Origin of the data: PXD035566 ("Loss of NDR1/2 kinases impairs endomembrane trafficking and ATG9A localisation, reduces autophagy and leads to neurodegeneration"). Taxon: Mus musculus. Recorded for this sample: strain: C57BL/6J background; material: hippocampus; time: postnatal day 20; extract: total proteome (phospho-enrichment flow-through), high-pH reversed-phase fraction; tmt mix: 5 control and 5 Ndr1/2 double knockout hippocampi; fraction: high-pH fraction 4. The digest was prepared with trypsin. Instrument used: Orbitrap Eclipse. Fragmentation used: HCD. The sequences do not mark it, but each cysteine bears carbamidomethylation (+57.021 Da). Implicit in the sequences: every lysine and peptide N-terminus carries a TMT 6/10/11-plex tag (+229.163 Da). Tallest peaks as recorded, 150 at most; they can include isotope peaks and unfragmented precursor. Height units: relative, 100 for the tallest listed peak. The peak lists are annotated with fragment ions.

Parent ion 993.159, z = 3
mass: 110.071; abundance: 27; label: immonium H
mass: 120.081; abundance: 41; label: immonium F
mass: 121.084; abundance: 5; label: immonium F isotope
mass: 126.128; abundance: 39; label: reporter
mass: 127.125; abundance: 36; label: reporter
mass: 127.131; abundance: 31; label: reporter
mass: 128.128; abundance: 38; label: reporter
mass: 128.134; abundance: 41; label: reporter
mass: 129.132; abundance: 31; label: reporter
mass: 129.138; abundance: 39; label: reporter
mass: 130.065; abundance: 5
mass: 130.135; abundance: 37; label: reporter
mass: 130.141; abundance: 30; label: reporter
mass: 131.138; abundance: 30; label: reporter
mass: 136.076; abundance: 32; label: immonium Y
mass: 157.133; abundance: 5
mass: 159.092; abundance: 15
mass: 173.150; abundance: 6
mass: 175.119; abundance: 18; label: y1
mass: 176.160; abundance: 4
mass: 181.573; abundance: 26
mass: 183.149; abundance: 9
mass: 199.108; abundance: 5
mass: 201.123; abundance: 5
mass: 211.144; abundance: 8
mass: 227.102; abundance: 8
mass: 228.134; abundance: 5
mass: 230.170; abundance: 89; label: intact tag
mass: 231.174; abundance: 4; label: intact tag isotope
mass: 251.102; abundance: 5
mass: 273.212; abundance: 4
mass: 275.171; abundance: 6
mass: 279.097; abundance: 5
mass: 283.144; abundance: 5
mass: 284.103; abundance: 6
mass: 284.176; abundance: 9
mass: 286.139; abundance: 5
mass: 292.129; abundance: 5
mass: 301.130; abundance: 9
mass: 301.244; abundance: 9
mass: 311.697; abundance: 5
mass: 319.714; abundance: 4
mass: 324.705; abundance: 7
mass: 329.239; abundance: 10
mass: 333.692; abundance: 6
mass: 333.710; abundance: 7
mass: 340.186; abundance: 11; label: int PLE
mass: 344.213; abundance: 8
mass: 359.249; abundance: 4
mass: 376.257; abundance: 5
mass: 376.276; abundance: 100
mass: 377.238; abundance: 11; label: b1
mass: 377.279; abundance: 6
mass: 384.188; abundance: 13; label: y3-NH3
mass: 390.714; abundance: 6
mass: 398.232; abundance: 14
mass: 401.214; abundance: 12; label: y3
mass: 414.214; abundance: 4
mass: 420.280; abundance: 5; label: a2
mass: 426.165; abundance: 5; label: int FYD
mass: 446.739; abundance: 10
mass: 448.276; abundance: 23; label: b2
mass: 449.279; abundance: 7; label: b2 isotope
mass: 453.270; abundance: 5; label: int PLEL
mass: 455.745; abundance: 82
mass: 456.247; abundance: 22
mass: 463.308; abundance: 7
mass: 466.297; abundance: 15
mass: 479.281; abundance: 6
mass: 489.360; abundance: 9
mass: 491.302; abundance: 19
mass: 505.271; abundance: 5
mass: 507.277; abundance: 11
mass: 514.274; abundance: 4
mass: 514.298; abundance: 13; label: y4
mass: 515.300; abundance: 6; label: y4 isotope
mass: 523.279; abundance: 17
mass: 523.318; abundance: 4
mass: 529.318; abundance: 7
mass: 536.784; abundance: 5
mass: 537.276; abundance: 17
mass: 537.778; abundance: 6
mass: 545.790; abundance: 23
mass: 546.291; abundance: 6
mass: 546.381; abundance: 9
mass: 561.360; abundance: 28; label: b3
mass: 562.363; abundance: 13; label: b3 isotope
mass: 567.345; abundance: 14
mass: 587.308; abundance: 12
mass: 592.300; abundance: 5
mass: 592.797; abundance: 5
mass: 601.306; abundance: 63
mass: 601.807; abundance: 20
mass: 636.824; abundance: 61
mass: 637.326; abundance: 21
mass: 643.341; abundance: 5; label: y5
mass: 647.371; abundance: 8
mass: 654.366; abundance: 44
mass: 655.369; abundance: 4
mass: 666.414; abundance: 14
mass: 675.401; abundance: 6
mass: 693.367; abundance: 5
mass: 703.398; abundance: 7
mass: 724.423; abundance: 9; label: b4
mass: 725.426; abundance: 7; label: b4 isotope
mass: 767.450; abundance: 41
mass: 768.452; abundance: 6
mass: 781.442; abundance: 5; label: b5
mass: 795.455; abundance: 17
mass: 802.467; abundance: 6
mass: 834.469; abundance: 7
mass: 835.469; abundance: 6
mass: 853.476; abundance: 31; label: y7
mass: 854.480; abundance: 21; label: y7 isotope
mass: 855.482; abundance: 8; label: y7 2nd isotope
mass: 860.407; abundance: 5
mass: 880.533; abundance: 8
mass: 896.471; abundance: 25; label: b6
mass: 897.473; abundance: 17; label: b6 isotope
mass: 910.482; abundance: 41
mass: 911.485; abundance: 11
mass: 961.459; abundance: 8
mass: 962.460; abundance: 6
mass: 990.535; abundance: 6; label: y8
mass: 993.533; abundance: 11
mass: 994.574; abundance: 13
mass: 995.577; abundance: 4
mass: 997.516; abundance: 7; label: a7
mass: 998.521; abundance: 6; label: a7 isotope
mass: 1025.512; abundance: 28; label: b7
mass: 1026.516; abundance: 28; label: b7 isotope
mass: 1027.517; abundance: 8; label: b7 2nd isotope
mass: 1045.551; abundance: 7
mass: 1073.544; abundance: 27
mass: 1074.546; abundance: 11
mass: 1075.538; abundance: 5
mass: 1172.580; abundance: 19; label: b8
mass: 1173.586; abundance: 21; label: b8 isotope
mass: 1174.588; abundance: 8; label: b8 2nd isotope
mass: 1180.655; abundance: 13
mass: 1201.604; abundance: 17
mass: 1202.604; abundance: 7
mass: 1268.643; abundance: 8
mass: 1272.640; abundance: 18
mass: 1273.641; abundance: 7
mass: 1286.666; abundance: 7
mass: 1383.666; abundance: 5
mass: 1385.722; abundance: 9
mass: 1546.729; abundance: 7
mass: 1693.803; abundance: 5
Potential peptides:
1) FAIYGDEFIFYDYNHPLELPER, probability 99%
Mods: only the fixed ones
Theoretical neutral mass: 2976.4537 Da
Bonds covered: 14 of 21
Protein: EEF1A lysine methyltransferase 1 (Eef1akmt1, Q9CY45)
Species: Mus musculus
Observed mass: 2976.455 Da
Probably co-isolated: VHTVEDYQAIVDAEWNILYDK, 3+, precursor 993.85. Ions: y1 = 376.276, b2 = 466.297, y2 = 491.302, b3 = 567.345, y3 = 654.366, b4 = 666.414, y4 = 767.450, b5 = 795.455, y5 = 880.533, b6 = 910.482, y6 = 994.574, b7 = 1073.544, y7 = 1180.655, b8 = 1201.604, b9 = 1272.640, b10 = 1385.722